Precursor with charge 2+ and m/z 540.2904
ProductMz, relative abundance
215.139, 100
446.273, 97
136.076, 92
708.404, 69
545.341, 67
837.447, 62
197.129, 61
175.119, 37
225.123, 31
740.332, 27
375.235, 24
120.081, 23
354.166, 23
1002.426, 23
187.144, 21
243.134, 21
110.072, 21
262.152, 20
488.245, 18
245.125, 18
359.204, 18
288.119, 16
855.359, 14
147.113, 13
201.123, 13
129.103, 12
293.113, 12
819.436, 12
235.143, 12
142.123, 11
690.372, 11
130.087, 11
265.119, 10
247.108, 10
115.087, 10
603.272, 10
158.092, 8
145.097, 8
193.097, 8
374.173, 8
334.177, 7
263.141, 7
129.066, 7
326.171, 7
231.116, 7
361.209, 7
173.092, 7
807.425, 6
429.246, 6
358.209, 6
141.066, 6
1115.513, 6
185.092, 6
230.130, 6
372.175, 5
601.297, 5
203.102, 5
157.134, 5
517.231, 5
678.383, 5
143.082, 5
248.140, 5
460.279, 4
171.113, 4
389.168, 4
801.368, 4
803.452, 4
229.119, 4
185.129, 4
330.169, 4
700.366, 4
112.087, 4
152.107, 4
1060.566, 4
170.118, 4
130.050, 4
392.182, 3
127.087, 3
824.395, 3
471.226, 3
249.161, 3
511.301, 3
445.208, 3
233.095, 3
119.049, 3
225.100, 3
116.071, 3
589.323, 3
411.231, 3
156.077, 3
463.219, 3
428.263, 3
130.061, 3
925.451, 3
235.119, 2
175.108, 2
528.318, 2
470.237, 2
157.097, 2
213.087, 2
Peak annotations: 215.139 = a2; 446.273 = y4; 136.076 = immonium Y; 708.404 = y6; 545.341 = y5; 837.447 = y7; 175.119 = y1; 225.123 = b2-H2O; 375.235 = y3; 354.166 = b3-H2O; 243.134 = b2; 262.152 = y2; 245.125 = y2-NH3; 201.123 = LS internal; 293.113 = EY internal; 819.436 = y7-H2O; 235.143 = YV-CO internal; 265.119 = EY-CO internal; 158.092 = y1-NH3; 374.173 = EYV-H2O internal; 334.177 = YVA internal; 263.141 = YV internal; 429.246 = y4-NH3; 358.209 = y3-NH3; 372.175 = b3; 157.134 = AL-CO internal; 517.231 = b4-H2O; 171.113 = VA internal; 185.129 = AL internal; 112.087 = immonium R-NH3; 392.182 = EYV internal; 463.219 = EYVA internal; 428.263 = y4-H2O; 528.318 = y5-NH3
Sequences that fit:
1. ELEYVALSR - 99%
Modified residues: none | Molecular formula: C48H78N12O16 | Calculated monoisotopic mass: 1078.5659 Da | Precursor mass error: +0.3 ppm | Backbone bonds with an ion: 7 of 8 | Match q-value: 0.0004

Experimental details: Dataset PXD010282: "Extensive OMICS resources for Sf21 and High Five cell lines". The study covers Spodoptera frugiperda and Trichoplusia ni. The digesting enzyme was trypsin. These are deconvoluted peaks, so an ion of higher charge, the precursor included, can appear at its 1+ m/z.